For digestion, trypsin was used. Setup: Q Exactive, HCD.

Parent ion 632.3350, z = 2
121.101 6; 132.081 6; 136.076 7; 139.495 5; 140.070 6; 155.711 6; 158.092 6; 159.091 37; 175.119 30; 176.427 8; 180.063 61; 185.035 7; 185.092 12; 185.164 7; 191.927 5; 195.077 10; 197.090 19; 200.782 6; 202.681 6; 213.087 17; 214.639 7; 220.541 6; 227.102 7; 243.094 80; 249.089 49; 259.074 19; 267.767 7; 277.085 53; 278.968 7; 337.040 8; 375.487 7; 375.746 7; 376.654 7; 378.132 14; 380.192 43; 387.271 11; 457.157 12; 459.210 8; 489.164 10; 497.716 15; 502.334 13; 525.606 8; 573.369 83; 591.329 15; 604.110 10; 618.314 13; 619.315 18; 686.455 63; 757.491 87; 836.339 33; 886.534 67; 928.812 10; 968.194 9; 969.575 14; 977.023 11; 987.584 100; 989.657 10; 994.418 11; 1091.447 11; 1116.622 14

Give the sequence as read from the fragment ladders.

Precursor neutral mass is 1262.655 Da (m/z 632.3350, charge state 2+).

y ladder (C-terminus first), start = water + proton (19.018):
y1 175.119: +156.101 = R
y? 502.334: +327.215 = a gap that this step does not resolve
y? 573.369: +71.035 = A
y? 686.455: +113.086 = L/I
y? 757.491: +71.036 = A
y? 886.534: +129.043 = E
y? 987.584: +101.050 = T
y? 1116.622: +129.038 = E
From: last y ion; to: whole peptide (MH+); difference: 147.04 = M(+15.99)

b ladder, starting at 1.007 for a proton, read from the N-terminus:
b2 277.085: +276.078 = a gap, perhaps E + M(+15.99)
b3 378.132: +101.047 = T

These steps get as far as M(ox)ETEALA{327.215}R, leaving the gaps open. Mass does not tell L from I, so L stands for either.

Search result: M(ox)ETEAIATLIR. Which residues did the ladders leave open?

327.215 = TLI (calculated 327.216)
Whole peptide: calculated 1262.654 Da, measured 1262.655.

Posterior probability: 99%
Annotation: 987.584 is y9 | 757.491 is y7 | 573.369 is y5 | 886.534 is y8 | 686.455 is y6 | 277.085 is b2 | 249.089 is a2 | 175.119 is y1 | 259.074 is b2-H2O | 213.087 is b2-CH4SO | 378.132 is b3 | 1116.622 is y10 | 969.575 is y9-H2O | 502.334 is y4 | 489.164 is b4-H2O | 158.092 is y1-NH3